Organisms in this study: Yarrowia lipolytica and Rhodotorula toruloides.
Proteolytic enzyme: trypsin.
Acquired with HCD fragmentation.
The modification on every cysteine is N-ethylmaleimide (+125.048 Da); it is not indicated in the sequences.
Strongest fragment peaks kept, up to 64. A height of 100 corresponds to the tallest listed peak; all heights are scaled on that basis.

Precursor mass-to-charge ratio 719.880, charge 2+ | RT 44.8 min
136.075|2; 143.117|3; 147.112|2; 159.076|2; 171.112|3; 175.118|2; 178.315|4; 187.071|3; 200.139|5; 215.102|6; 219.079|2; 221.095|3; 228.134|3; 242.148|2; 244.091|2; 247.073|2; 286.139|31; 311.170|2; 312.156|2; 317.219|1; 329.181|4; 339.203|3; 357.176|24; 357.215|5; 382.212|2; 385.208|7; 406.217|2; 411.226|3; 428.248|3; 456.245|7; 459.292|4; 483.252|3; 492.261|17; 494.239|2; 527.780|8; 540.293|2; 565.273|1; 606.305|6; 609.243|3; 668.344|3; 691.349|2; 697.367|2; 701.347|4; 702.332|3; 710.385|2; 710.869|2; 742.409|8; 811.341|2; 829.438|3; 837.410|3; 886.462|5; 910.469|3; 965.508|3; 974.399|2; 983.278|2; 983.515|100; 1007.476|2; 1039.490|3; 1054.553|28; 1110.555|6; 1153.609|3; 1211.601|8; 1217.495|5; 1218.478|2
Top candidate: VDAVAPGSPADAAGLK
Confidence: very strong
PTMs: none; Formula: C62H103N17O22; Explained intensity: 72%; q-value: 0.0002; Measured neutral mass: 1437.745 Da
Peaks accounted for:
136.075|2 ?; 143.117|3 int. AV-28; 147.112|2 y1; 159.076|2 int. DA-28; 171.112|3 int. AV; 175.118|2 ?; 178.315|4 ?; 187.071|3 int. DA; 200.139|5 ?; 215.102|6 b2; 219.079|2 ?; 221.095|3 ?; 228.134|3 ?; 242.148|2 int. AVA; 244.091|2 ?; 247.073|2 ?; 286.139|31 b3; 311.170|2 ?; 312.156|2 ?; 317.219|1 y3; 329.181|4 ?; 339.203|3 int. AVAP; 357.176|24 int. DAVA; 357.215|5 a4; 382.212|2 ?; 385.208|7 b4; 406.217|2 y9-18^2; 411.226|3 ?; 428.248|3 a5; 456.245|7 b5; 459.292|4 y5; 483.252|3 y11-18^2; 492.261|17 y11^2; 494.239|2 ?; 527.780|8 y12^2; 540.293|2 ?; 565.273|1 ?; 606.305|6 ?; 609.243|3 ?; 668.344|3 ?; 691.349|2 ?; 697.367|2 ?; 701.347|4 ?; 702.332|3 ?; 710.385|2 ?; 710.869|2 prec-18^2; 742.409|8 y8; 811.341|2 ?; 829.438|3 y9; 837.410|3 ?; 886.462|5 y10; 910.469|3 ?; 965.508|3 y11-18; 974.399|2 ?; 983.278|2 ?; 983.515|100 y11; 1007.476|2 ?; 1039.490|3 ?; 1054.553|28 y12; 1110.555|6 ?; 1153.609|3 ?; 1211.601|8 ?; 1217.495|5 ?; 1218.478|2 ?